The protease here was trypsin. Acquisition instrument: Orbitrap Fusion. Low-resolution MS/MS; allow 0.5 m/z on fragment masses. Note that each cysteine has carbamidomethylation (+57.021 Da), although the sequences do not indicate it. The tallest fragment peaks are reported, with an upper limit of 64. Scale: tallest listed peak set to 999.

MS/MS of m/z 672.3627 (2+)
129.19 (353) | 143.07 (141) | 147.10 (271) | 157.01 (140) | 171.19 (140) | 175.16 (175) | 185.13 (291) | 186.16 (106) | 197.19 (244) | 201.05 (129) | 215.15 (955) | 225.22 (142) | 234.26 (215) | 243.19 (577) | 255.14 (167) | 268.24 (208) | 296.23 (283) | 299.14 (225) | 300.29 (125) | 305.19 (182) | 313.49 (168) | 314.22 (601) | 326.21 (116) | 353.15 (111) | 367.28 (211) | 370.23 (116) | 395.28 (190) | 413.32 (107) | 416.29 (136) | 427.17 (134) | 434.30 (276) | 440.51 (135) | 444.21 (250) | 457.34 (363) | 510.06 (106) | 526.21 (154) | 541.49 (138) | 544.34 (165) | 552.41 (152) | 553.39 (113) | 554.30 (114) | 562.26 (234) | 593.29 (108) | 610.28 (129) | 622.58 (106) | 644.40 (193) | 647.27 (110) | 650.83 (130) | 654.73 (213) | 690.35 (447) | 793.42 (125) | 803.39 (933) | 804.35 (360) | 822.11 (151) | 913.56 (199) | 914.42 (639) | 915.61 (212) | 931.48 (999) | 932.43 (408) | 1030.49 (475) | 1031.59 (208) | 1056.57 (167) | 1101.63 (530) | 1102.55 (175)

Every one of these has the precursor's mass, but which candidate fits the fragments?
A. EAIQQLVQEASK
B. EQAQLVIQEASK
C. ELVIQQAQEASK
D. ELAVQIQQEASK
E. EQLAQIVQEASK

Option: D; peptide: ELAVQIQQEASK. b and y ions matched to peaks: 8 for A, 7 for B, 7 for C, 15 for D and 5 for E.

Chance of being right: 99%
Ion assignments:
ion	m/z
y(1)-18	129.19
y(1)	147.10
a(2)	215.15
b(2)-18	225.22
y(2)	234.26
b(2)	243.19
b(3)-18	296.23
y(3)	305.19
b(3)	314.22
b(4)-18	395.28
b(4)	413.32
y(4)	434.30
y(5)-18	544.34
y(5)	562.26
y(6)	690.35
y(7)	803.39
y(7) iso1	804.35
y(8)	931.48
y(8) iso1	932.43
y(9)	1030.49
y(9) iso1	1031.59
y(10)	1101.63
y(10) iso1	1102.55